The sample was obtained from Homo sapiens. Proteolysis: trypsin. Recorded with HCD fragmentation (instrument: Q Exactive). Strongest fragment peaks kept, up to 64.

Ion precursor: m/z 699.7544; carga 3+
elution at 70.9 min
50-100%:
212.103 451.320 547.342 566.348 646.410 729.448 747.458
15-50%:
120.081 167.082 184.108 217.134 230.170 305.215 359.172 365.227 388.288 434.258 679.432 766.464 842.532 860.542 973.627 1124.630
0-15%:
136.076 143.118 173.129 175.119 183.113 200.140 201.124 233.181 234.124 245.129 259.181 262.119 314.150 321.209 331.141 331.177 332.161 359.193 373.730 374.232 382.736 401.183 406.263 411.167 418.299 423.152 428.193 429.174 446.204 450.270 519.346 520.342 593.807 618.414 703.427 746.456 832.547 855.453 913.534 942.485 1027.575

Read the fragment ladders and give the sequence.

For the precursor at m/z 699.7544 in charge state 3+, the neutral mass is 2096.241 Da.

The y-ion series, read from the C-terminus, with a start of 19.018 (water plus a proton):
y1 451.320: +432.302 = K(+304.21)
y2 566.348: +115.028 = D
y3 679.432: +113.084 = L/I
y4 766.464: +87.032 = S
y5 913.534: +147.070 = F
y6 1027.575: +114.041 = N
y7 1124.630: +97.055 = P
MH+ minus the last y ion: 972.62 = a gap (residues unknown)

b ions in order from the N-terminus, measured from a proton (1.007):
b1 434.258: +433.251 = E with the terminal +304.21
b2 547.342: +113.084 = L/I
b3 646.410: +99.068 = V
b4 747.458: +101.048 = T
b5 860.542: +113.084 = L/I
b6 973.627: +113.085 = L/I

The sequence assigned to this spectrum is [+304.2071]-ELVTIIPNFSLDK[+304.2071], and its computed mass is 2096.238 Da. Caveat: nothing in these steps tells L from I.

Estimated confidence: 0.99
Peak annotations:
  120.08 immonium F
  173.13 int. VT-CO
  183.11 int. VT-H2O
  184.11 int. PN-CO
  201.12 int. VT
  212.10 int. PN
  234.12 int. NF-CO
  262.12 int. NF
  305.22 tag ion
  359.17 int. PNF
  406.26 a1+
  434.26 b1+
  446.20 int. PNFS
  451.32 y1+
  519.35 a2+
  547.34 b2+
  566.35 y2+
  618.41 a3+
  646.41 b3+
  679.43 y3+
  729.45 b4-H2O+
  747.46 b4+
  766.46 y4+
  832.55 a5+
  842.53 b5-H2O+
  860.54 b5+
  913.53 y5+
  973.63 b6+
  1027.58 y6+
  1124.63 y7+